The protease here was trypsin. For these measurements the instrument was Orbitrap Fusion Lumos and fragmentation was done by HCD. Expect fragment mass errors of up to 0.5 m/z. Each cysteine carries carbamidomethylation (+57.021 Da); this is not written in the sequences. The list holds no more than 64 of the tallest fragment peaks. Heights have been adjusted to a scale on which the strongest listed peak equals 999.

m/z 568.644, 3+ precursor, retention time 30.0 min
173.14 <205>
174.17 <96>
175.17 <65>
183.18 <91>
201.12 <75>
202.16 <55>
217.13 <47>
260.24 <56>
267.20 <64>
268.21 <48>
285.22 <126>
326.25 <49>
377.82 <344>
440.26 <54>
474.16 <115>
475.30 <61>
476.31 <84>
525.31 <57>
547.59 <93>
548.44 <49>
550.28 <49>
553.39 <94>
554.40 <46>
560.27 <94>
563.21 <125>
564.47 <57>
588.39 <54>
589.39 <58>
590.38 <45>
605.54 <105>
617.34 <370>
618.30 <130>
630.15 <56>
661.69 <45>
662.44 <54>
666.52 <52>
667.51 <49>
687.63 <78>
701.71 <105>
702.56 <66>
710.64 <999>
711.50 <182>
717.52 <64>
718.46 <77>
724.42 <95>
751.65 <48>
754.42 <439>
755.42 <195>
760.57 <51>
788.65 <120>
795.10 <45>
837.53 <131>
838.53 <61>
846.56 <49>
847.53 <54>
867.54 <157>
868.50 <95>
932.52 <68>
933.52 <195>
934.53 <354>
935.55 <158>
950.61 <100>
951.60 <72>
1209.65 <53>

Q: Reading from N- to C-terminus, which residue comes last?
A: Residue: arginine (R).

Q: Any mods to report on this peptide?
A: No, none to report.

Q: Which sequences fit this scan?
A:
1. KGVPIDNLIHGGAQER - 0.99

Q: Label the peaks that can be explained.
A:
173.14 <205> [?]
174.17 <96> [?]
175.17 <65> [?]
183.18 <91> [?]
201.12 <75> [?]
202.16 <55> [?]
217.13 <47> [?]
260.24 <56> [?]
267.20 <64> [b3-H2O]
268.21 <48> [?]
285.22 <126> [b3]
326.25 <49> [?]
377.82 <344> [y7²⁺]
440.26 <54> [?]
474.16 <115> [y13³⁺]
475.30 <61> [?]
476.31 <84> [?]
525.31 <57> [?]
547.59 <93> [y10²⁺]
548.44 <49> [?]
550.28 <49> [?]
553.39 <94> [?]
554.40 <46> [?]
560.27 <94> [y5]
563.21 <125> [?]
564.47 <57> [?]
588.39 <54> [?]
589.39 <58> [?]
590.38 <45> [?]
605.54 <105> [y11²⁺]
617.34 <370> [y6]
618.30 <130> [y6 13C]
630.15 <56> [?]
661.69 <45> [?]
662.44 <54> [?]
666.52 <52> [?]
667.51 <49> [?]
687.63 <78> [?]
701.71 <105> [?]
702.56 <66> [?]
710.64 <999> [y13²⁺]
711.50 <182> [?]
717.52 <64> [?]
718.46 <77> [?]
724.42 <95> [b7]
751.65 <48> [?]
754.42 <439> [y7]
755.42 <195> [y7 13C]
760.57 <51> [?]
788.65 <120> [y15²⁺]
795.10 <45> [?]
837.53 <131> [b8]
838.53 <61> [b8 13C]
846.56 <49> [?]
847.53 <54> [?]
867.54 <157> [y8]
868.50 <95> [y8 13C]
932.52 <68> [?]
933.52 <195> [?]
934.53 <354> [?]
935.55 <158> [?]
950.61 <100> [b9]
951.60 <72> [b9 13C]
1209.65 <53> [y11]

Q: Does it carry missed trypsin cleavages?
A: The peptide has 1, after K1.

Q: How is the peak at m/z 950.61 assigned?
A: What appears at m/z 950.61 is b9, namely the first 9 residues (KGVPIDNLI), charge 1+.